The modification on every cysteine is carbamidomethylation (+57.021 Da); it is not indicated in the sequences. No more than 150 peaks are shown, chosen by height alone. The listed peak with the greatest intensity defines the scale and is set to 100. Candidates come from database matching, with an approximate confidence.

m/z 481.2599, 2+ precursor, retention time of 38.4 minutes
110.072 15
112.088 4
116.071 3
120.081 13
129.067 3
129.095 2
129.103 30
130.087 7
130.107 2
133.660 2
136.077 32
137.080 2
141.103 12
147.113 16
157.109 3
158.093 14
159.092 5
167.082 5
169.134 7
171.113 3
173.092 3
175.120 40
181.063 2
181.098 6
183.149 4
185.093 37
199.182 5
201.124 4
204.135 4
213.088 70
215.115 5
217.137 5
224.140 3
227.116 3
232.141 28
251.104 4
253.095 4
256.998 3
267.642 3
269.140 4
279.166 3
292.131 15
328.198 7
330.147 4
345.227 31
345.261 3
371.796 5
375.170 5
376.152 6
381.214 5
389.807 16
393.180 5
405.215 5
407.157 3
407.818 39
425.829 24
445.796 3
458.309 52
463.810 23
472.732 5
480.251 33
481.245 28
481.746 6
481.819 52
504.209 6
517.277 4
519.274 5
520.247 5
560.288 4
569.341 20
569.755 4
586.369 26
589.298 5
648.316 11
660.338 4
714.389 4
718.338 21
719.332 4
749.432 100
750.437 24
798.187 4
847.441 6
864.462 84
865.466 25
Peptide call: PDYQLLGR [99%]
Modifications: none | Chemical formula: C43H68N12O13 | Calculated monoisotopic mass: 960.5029 Da | Explained intensity: 56% | Bonds covered: 7 of 7 | Source protein: Inhibitory synaptic factor 2A (INSYN2A, Q6ZSG2) | Position in protein: 220-227 | Taxon: Homo sapiens
Annotated peaks:
112.088  immonium R-17
136.077  immonium Y
137.080  immonium Y iso1
157.109  y(1)-18
158.093  y(1)-17
171.113  internal LG
175.120  y(1)
185.093  a(2)
213.088  b(2)
215.115  y(2)-17
232.141  y(2)
292.131  internal YQ
328.198  y(3)-17
345.227  y(3)
376.152  b(3)
405.215  internal YQL
407.157  internal DYQ
458.309  y(4)
504.209  b(4)
569.341  y(5)-17
586.369  y(5)
749.432  y(6)
750.437  y(6) iso1
847.441  y(7)-17
864.462  y(7)
865.466  y(7) iso1

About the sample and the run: organism=Homo sapiens. Fragmentation was carried out by HCD.